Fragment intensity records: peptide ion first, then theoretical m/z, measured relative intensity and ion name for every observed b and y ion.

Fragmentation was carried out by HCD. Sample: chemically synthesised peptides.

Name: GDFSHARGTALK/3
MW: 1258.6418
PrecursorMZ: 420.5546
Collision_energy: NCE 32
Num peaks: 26
147.113 55 y(1)
173.056 19 b(2)
260.197 12 y(2)
320.124 4 b(3)
323.206 3 y(6) 2+
331.234 3 y(3)
358.724 16 y(7) 2+
386.180 1 b(7) 2+
407.156 1 b(4)
427.254 51 y(8) 2+
432.282 1 y(4)
465.215 11 b(9) 2+
470.770 100 y(9) 2+
489.303 3 y(5)
500.733 14 b(10) 2+
544.304 41 y(10) 2+
557.275 2 b(11) 2+
601.817 3 y(11) 2+
615.252 1 b(6)
645.404 3 y(6)
716.441 12 y(7)
771.353 1 b(7)
853.500 3 y(8)
929.422 1 b(9)
940.532 2 y(9)
1000.460 5 b(10)

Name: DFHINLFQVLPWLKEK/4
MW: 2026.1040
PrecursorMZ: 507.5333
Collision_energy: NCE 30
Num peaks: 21
147.113 4 y(1)
314.148 1 b(5) 2+
370.690 4 b(6) 2+
400.162 16 b(3)
400.737 52 y(6) 2+
404.250 4 y(3)
444.224 2 b(7) 2+
457.279 11 y(7) 2+
506.813 6 y(8) 2+
513.246 13 b(4)
517.334 8 y(4)
570.842 11 y(9) 2+
627.289 53 b(5)
644.377 2 y(10) 2+
703.414 10 y(5)
740.373 100 b(6)
800.466 46 y(6)
887.441 13 b(7)
913.551 11 y(7)
1012.619 4 y(8)
1015.500 1 b(8)

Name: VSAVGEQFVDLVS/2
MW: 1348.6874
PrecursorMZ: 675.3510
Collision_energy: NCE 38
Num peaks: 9
106.050 34 y(1)
187.108 57 b(2)
205.118 73 y(2)
258.145 68 b(3)
357.213 39 b(4)
543.277 35 b(6)
671.336 90 b(7)
818.404 100 b(8)
1032.500 47 b(10)

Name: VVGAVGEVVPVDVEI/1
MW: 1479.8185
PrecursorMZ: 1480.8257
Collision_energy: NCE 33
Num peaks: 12
199.144 8 b(2)
256.166 13 b(3)
261.145 3 y(2)
327.203 59 b(4)
426.271 31 b(5)
475.240 2 y(4)
483.293 10 b(6)
612.335 100 b(7)
671.361 35 y(6)
711.404 47 b(8)
770.429 10 y(7)
810.472 4 b(9)

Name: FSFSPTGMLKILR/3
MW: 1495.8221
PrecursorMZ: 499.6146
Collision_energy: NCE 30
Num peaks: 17
175.119 9 y(1)
235.108 27 b(2)
288.203 2 y(2)
401.287 4 y(3)
415.768 6 y(7) 2+
466.292 11 y(8) 2+
514.818 100 y(9) 2+
529.382 7 y(4)
558.334 56 y(10) 2+
631.868 21 y(11) 2+
642.466 8 y(5)
675.384 23 y(12) 2+
773.507 2 y(6)
830.528 16 y(7)
931.576 12 y(8)
1028.629 18 y(9)
1115.661 5 y(10)

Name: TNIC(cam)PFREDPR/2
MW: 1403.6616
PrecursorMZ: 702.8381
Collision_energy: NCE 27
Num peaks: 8
175.119 3 y(1)
216.098 1 b(2)
272.172 100 y(2)
329.182 1 b(3)
586.265 1 b(5)
1018.477 1 b(8)
1133.504 84 b(9)
1230.557 1 b(10)

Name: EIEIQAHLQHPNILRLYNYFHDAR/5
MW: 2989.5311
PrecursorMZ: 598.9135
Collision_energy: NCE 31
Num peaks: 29
175.119 8 y(1)
243.134 18 b(2)
246.156 100 y(2)
249.625 10 y(4) 2+
323.159 4 y(5) 2+
361.183 12 y(3)
372.177 3 b(3)
404.690 2 y(6) 2+
498.242 23 y(4)
565.630 2 y(13) 3+
597.981 73 y(14) 3+
643.667 11 y(15) 3+
645.310 8 y(5)
677.836 2 y(10) 2+
684.356 15 b(6)
686.354 3 y(16) 3+
724.048 13 y(17) 3+
734.378 7 y(11) 2+
769.735 19 y(18) 3+
790.920 7 y(12) 2+
793.414 24 y(19) 3+
808.374 3 y(6)
836.100 12 y(20) 3+
847.942 9 y(13) 2+
896.468 30 y(14) 2+
939.480 4 b(23) 3+
964.998 5 y(15) 2+
1029.027 4 y(16) 2+
1085.569 4 y(17) 2+

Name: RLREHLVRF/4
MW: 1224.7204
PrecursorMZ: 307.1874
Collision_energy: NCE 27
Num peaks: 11
166.086 4 y(1)
213.650 7 b(3) 2+
231.470 21 b(5) 3+
267.674 5 y(4) 2+
278.172 33 b(4) 2+
322.187 35 y(2)
346.701 100 b(5) 2+
403.243 7 b(6) 2+
421.256 92 y(3)
534.340 27 y(4)
555.336 5 b(4)

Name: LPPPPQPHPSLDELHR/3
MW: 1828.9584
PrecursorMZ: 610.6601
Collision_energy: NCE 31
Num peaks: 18
175.119 8 y(1)
211.144 15 b(2)
308.197 2 b(3)
425.262 3 y(3)
483.754 14 y(8) 2+
554.305 6 y(4)
600.810 7 y(10) 2+
669.331 3 y(5)
713.365 22 y(12) 2+
761.892 73 y(13) 2+
782.416 3 y(6)
810.418 100 y(14) 2+
858.944 4 y(15) 2+
869.448 2 y(7)
966.500 15 y(8)
1103.559 2 y(9)
1200.612 10 y(10)
1425.723 7 y(12)

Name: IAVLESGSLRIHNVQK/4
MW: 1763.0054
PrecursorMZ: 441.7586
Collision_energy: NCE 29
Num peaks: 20
147.113 9 y(1)
185.128 33 b(2)
275.171 8 y(2)
284.197 9 b(3)
374.240 4 y(3)
384.560 2 y(10) 3+
413.570 3 y(11) 3+
488.283 10 y(4)
494.279 6 y(13) 3+
504.309 3 y(8) 2+
527.302 2 y(14) 3+
547.825 6 y(9) 2+
576.336 17 y(10) 2+
619.852 75 y(11) 2+
625.342 4 y(5)
684.373 100 y(12) 2+
738.426 1 y(6)
740.915 87 y(13) 2+
790.449 1 y(14) 2+
1238.696 1 y(11)

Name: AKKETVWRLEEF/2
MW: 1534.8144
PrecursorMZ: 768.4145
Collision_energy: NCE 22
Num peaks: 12
200.139 23 b(2)
328.234 12 b(3)
457.277 21 b(4)
621.354 48 b(10) 2+
657.393 26 b(6)
668.848 100 y(10) 2+
685.875 90 b(11) 2+
693.357 16 y(5)
879.436 27 y(6)
1079.552 32 y(8)
1208.595 31 y(9)
1336.690 22 y(10)

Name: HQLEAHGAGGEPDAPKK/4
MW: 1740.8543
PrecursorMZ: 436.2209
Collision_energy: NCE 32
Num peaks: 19
147.113 89 y(1)
186.634 8 y(3) 2+
222.152 9 y(4) 2+
266.125 43 b(2)
275.208 17 y(2)
328.192 41 y(6) 2+
358.677 14 b(6) 2+
372.261 84 y(3)
387.188 53 b(7) 2+
422.707 33 b(8) 2+
443.298 45 y(4)
451.217 48 b(9) 2+
479.728 99 b(10) 2+
508.251 16 b(4)
544.249 100 b(11) 2+
558.325 53 y(5)
579.289 18 b(5)
650.289 30 b(13) 2+
655.377 60 y(6)

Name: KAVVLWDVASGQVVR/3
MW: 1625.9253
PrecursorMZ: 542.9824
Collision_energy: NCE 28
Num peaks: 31
175.119 8 y(1)
200.139 1 b(2)
251.161 2 y(4) 2+
256.184 1 b(5) 2+
274.187 7 y(2)
279.672 2 y(5) 2+
299.208 7 b(3)
323.188 11 y(6) 2+
349.223 6 b(6) 2+
358.706 9 y(7) 2+
373.256 12 y(3)
398.276 12 b(4)
406.737 10 b(7) 2+
408.240 2 y(8) 2+
456.271 8 b(8) 2+
491.790 3 b(9) 2+
501.314 11 y(4)
511.360 30 b(5)
535.306 2 b(10) 2+
558.336 50 y(5)
558.793 2 y(10) 2+
627.846 1 b(12) 2+
645.368 100 y(6)
697.440 11 b(6)
716.405 82 y(7)
812.466 89 b(7)
815.473 10 y(8)
911.535 33 b(8)
930.500 8 y(9)
982.572 9 b(9)
1069.604 1 b(10)